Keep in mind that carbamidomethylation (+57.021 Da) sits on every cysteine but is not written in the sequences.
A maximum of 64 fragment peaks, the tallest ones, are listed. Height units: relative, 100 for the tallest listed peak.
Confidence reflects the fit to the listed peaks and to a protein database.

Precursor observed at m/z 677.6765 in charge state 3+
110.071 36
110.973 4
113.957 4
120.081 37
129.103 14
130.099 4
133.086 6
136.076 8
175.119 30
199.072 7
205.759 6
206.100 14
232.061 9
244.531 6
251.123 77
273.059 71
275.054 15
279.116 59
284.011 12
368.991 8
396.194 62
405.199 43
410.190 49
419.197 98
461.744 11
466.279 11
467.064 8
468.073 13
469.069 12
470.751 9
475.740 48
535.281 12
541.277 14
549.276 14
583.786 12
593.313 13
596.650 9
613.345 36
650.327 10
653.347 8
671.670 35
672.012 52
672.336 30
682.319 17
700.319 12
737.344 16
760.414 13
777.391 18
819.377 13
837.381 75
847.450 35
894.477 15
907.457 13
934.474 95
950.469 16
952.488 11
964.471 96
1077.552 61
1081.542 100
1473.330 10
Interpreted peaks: y1 +R (175.119) | y3 +YK (466.279) | y4 +F (613.345) | y5 +F (760.414) | y6 +S (847.450) | y7 +S (934.474) | y8 +F (1081.542) | y8^2+ (541.277) | b6 (700.319) | b7 +H (837.381) | b7^2+ (419.197) | b8 +I (950.469) | b8^2+ (475.740) | b9^2+ +F (549.276) | b6-H2O (682.319) | b7-H2O (819.377) | b7-H2O^2+ (410.190) | b10-H2O^2+ (583.786) | a6 (672.336) | precursor-H2O^3+ (671.670) | precursor-NH3^3+ (672.012) | H immonium (110.071) | F immonium (120.081) | Y immonium (136.076)
Possible sequences:
  EDADRIHIFSSFFYKR | 0.99
Modifications: none
Calculated monoisotopic mass: 2030.0010 Da
Intensity explained: 54%
Backbone bonds with an ion: 9 of 15
Protein: Sentrin-specific protease 6 (SENP6, Q9GZR1)
Location: 702-717
Taxon: Homo sapiens

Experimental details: Sample from Homo sapiens. Protease: trypsin. Precursor fragmentation: HCD.